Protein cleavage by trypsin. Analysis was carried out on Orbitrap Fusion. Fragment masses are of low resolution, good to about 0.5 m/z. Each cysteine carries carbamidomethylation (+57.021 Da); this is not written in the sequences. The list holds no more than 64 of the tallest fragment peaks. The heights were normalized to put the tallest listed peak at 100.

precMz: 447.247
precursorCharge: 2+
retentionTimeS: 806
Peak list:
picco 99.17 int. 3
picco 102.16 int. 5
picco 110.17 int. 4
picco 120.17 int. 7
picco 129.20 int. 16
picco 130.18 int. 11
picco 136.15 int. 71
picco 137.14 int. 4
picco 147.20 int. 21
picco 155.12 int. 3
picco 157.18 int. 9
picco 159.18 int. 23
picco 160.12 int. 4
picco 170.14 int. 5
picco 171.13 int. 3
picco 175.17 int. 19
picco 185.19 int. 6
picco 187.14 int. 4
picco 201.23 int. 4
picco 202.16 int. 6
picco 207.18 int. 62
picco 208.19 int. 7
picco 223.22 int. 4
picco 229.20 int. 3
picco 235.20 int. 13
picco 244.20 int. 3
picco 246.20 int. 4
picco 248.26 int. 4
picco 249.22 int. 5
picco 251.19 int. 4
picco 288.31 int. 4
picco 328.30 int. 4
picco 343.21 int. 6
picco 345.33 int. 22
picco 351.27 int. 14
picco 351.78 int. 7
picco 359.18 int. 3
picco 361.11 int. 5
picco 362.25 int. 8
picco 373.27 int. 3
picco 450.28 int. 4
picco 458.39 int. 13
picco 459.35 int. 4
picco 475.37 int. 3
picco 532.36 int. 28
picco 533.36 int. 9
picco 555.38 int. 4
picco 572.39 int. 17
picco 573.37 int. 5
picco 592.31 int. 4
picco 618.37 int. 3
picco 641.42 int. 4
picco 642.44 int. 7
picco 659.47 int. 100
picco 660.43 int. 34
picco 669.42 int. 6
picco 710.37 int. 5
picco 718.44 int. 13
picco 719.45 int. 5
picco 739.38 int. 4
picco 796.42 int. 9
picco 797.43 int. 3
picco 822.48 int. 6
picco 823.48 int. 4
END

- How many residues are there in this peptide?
  A total of 8 residues.

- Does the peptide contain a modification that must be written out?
  The answer is no.

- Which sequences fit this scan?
  AYSNLGLR
Certainty: 99%

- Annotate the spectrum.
  imm Y = 136.15 | y1-H2O = 157.18 | y1 = 175.17 | a2 = 207.18 | b2 = 235.20 | y2 = 288.31 | y3-NH3 = 328.30 | y3 = 345.33 | y4 = 458.39 | y4 M+1 = 459.35 | b5-NH3 = 532.36 | b5-NH3 M+1 = 533.36 | y5-NH3 = 555.38 | y5 = 572.39 | y5 M+1 = 573.37 | y6-H2O = 641.42 | y6-NH3 = 642.44 | y6 = 659.47 | y6 M+1 = 660.43 | b7 = 719.45 | y7 = 822.48 | y7 M+1 = 823.48

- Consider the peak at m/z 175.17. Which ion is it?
  You are looking at y1 at m/z 175.17, which corresponds to the last residue (R), charge 1+.

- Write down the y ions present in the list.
  y1, y2, y3, y4, y5, y6 and y7.